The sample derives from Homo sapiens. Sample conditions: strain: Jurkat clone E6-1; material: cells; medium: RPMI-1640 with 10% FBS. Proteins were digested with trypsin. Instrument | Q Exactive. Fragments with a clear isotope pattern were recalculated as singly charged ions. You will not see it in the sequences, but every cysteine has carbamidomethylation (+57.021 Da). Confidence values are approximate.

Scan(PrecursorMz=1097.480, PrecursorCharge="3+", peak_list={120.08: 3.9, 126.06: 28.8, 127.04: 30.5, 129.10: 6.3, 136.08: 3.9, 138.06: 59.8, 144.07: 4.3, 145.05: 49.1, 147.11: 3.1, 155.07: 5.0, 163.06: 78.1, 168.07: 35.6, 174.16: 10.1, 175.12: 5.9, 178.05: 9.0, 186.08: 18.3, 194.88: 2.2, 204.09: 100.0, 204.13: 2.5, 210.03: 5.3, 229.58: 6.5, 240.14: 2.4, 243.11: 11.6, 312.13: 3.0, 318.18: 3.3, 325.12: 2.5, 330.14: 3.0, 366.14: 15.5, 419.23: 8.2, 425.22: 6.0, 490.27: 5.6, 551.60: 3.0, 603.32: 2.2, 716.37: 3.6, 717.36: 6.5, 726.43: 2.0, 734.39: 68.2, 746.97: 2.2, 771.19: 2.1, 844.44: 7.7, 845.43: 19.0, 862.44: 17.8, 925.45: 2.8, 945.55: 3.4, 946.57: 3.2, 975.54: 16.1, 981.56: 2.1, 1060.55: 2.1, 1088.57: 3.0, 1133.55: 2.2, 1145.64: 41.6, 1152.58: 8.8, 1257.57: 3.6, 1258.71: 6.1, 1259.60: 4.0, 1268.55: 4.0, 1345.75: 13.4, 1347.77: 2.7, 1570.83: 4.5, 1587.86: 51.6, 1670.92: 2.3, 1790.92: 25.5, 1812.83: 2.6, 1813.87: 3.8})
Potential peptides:
1. N(+1702.58)QSIGLIQPFATNGK, probability 0.90
PTMs: an N-glycan of composition HexNAc2Hex8 on N1; Calculated mass: 3289.4230 Da; Backbone bonds with an ion: 11 of 14; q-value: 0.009; Protein: Leucyl-cystinyl aminopeptidase (LNPEP, Q9UIQ6); Residues: 145-159; Measured neutral mass: 3289.418 Da
Interpreted peaks: F immonium 120.08 | y1-H2O 129.10 | HexNAc fragment 138.06 | HexNAc fragment 144.07 | y1 147.11 | HexNAc-2H2O 168.07 | HexNAc-H2O 186.08 | HexNAc 204.09 | y2 204.13 | b2 243.11 | b3-H2O 312.13 | y3 318.18 | b3 330.14 | HexHexNAc 366.14 | y4 419.23 | b4-H2O 425.22 | y5 490.27 | y7-H2O 716.37 | y7-NH3 717.36 | y7 734.39 | y8-H2O 844.44 | y8-NH3 845.43 | y8 862.44 | y9 975.54 | y11 1145.64 | y12 1258.71 | y13 1345.75 | Y0 1587.86 | Y1 1790.92